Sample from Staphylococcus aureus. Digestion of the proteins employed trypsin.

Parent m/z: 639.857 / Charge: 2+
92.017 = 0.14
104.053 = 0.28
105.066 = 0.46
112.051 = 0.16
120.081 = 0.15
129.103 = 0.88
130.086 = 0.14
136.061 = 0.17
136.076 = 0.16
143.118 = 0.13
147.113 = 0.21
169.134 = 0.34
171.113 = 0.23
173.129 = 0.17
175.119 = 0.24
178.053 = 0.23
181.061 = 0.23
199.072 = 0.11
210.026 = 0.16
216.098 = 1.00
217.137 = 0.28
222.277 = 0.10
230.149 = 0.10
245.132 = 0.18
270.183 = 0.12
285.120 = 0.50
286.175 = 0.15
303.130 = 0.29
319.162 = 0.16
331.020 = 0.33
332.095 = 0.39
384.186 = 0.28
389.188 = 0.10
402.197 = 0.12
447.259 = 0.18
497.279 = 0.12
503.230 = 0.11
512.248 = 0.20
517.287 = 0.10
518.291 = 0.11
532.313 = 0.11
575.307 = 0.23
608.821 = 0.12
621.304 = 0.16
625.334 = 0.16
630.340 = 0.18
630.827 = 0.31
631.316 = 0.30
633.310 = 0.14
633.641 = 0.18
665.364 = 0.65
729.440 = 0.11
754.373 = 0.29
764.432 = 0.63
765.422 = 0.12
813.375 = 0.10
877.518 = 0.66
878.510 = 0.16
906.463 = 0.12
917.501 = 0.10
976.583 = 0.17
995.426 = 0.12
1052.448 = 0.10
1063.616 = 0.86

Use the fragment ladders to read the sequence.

Neutral precursor mass: 1277.699 Da, from m/z 639.857 at charge 2+.

y ions read from the C-terminal end; the starting point is water plus a proton (19.018):
y1 147.113: +128.095 = K
y3 319.162: +172.049 = tentatively D + G, order unknown
y4 447.259: +128.097 = K
y5 518.291: +71.032 = A
y6 665.364: +147.073 = F
y7 764.432: +99.068 = V
y8 877.518: +113.086 = L/I
y9 976.583: +99.065 = V
y10 1063.616: +87.033 = S
Interval from the last y ion to the full peptide (MH+): 215.09 = tentatively N + T, or Q + S, order unknown

The b series is read from the N-terminus and starts from a proton (1.007):
b2 216.098: +215.091 = tentatively N + T, or Q + S, order unknown
b3 303.130: +87.032 = S
b4 402.197: +99.067 = V

That gives (215.091 Da)SVLVFAK(172.049 Da)K; these steps do not settle the rest. Leu and Ile weigh the same, so both are written L.

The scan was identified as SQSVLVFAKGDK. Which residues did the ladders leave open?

215.091 = SQ (calculated 215.091)
172.049 = GD (calculated 172.048)
Calculated mass 1277.698 Da; observed 1277.699 Da.

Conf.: 0.99
Annotated peaks: 120.08 = imm. F; 129.10 = y1-H2O; 130.09 = y1-NH3; 147.11 = y1; 199.07 = b2-NH3; 216.10 = b2; 285.12 = b3-H2O; 303.13 = b3; 319.16 = y3; 384.19 = b4-H2O; 402.20 = b4; 447.26 = y4; 497.28 = b5-H2O; 518.29 = y5; 532.31 = y10^2+; 665.36 = y6; 764.43 = y7; 877.52 = y8; 976.58 = y9; 1063.62 = y10